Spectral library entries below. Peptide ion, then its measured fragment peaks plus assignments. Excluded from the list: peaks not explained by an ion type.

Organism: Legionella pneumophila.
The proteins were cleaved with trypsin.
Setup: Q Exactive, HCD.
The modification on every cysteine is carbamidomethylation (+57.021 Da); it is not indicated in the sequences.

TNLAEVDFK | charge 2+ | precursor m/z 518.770
pic 120.081 / 17 "F immonium"
pic 129.102 / 24 "y1-H2O"
pic 130.086 / 8 "y1-NH3"
pic 147.113 / 16 "y1"
pic 188.103 / 9 "a2"
pic 198.087 / 7 "b2-H2O"
pic 199.072 / 13 "b2-NH3"
pic 201.087 / 9 "AE internal"
pic 216.098 / 100 "b2"
pic 294.181 / 61 "y2"
pic 329.182 / 12 "b3"
pic 409.208 / 21 "y3"
pic 508.277 / 19 "y4"
pic 619.308 / 8 "y5-H2O"
pic 637.319 / 41 "y5"
pic 708.357 / 52 "y6"
pic 821.441 / 42 "y7"
Certainty: 0.99

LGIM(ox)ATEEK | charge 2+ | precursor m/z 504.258
pic 129.102 / 50 "y1-H2O"
pic 130.086 / 20 "y1-NH3"
pic 143.118 / 41 "a2"
pic 147.113 / 34 "y1"
pic 171.113 / 43 "b2"
pic 173.092 / 8 "AT internal"
pic 258.145 / 25 "y2-H2O"
pic 261.126 / 9 "IM(ox) internal"
pic 276.155 / 32 "y2"
pic 284.197 / 19 "b3"
pic 318.148 / 13 "GIM(ox) internal"
pic 362.663 / 8 "y6(2+)"
pic 387.188 / 9 "y3-H2O"
pic 405.198 / 10 "y3"
pic 419.205 / 12 "y7(2+)"
pic 431.233 / 11 "b4"
pic 506.246 / 29 "y4"
pic 559.273 / 8 "y5-H2O"
pic 577.283 / 70 "y5"
pic 660.321 / 55 "y6-CH4SO"
pic 724.319 / 100 "y6"
pic 773.404 / 14 "y7-CH4SO"
pic 830.426 / 50 "y8-CH4SO"
pic 837.404 / 16 "y7"
pic 894.424 / 89 "y8"
Certainty: 0.99

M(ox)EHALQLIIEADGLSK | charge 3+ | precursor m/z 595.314
pic 101.071 / 12 "Q immonium"
pic 110.072 / 34 "H immonium"
pic 129.102 / 32 "y1-H2O"
pic 147.113 / 24 "y1"
pic 199.181 / 19 "LI-CO internal"
pic 227.176 / 7 "LI internal"
pic 234.145 / 31 "y2"
pic 404.250 / 30 "y4"
pic 519.277 / 10 "y5"
pic 590.315 / 41 "y6"
pic 598.266 / 24 "b5"
pic 719.357 / 79 "y7"
pic 726.324 / 72 "b6"
pic 775.410 / 7 "b7-CH4SO"
pic 832.442 / 100 "y8"
pic 839.408 / 75 "b7"
pic 945.528 / 18 "y9"
pic 952.491 / 12 "b8"
Certainty: 0.98

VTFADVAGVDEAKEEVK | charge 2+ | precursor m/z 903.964
pic 120.081 / 55 "F immonium"
pic 129.102 / 15 "y1-H2O"
pic 147.113 / 21 "y1"
pic 173.129 / 16 "a2"
pic 201.123 / 26 "b2"
pic 246.181 / 23 "y2"
pic 330.181 / 49 "b3-H2O"
pic 334.140 / 39 "FAD internal"
pic 358.161 / 90 "EEV internal"
pic 435.188 / 23 "TFAD internal"
pic 504.267 / 14 "y4"
pic 516.246 / 30 "b5-H2O"
pic 534.256 / 53 "b5"
pic 615.314 / 15 "b6-H2O"
pic 803.902 / 21 "y15(2+)"
pic 832.442 / 17 "y7"
pic 947.469 / 39 "y8"
pic 1046.539 / 14 "y9"
pic 1103.558 / 90 "y10"
pic 1174.596 / 100 "y11"
pic 1273.664 / 25 "y12"
pic 1388.692 / 30 "y13"
pic 1459.729 / 15 "y14"
Certainty: 0.99

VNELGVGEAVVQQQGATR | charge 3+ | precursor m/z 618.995
pic 101.071 / 17 "Q immonium"
pic 175.119 / 16 "y1"
pic 187.071 / 14 "GE internal"
pic 197.092 / 9 "b2-NH3"
pic 214.119 / 31 "b2"
pic 228.134 / 19 "VQ internal"
pic 230.114 / 32 "GAT internal"
pic 240.098 / 12 "GEA-H2O internal"
pic 244.093 / 10 "NE internal"
pic 257.125 / 11 "QQ internal"
pic 258.108 / 15 "GEA internal"
pic 276.166 / 12 "y2"
pic 343.161 / 28 "b3"
pic 357.177 / 19 "NEL internal"
pic 385.698 / 11 "y7-H2O(2+)"
pic 404.225 / 54 "y4"
pic 456.245 / 16 "b4"
pic 513.267 / 21 "b5"
pic 532.284 / 44 "y5"
pic 612.335 / 19 "b6"
pic 643.315 / 12 "y6-NH3"
pic 660.343 / 72 "y6"
pic 771.374 / 28 "y7-NH3"
pic 781.370 / 9 "b8-NH3"
pic 788.401 / 100 "y7"
pic 798.400 / 12 "b8"
pic 851.427 / 10 "b9-H2O"
pic 852.412 / 10 "b9-NH3"
pic 869.436 / 26 "b9"
pic 887.470 / 71 "y8"
pic 968.505 / 11 "b10"
pic 986.538 / 12 "y9"
pic 1057.574 / 10 "y10"
Certainty: 0.99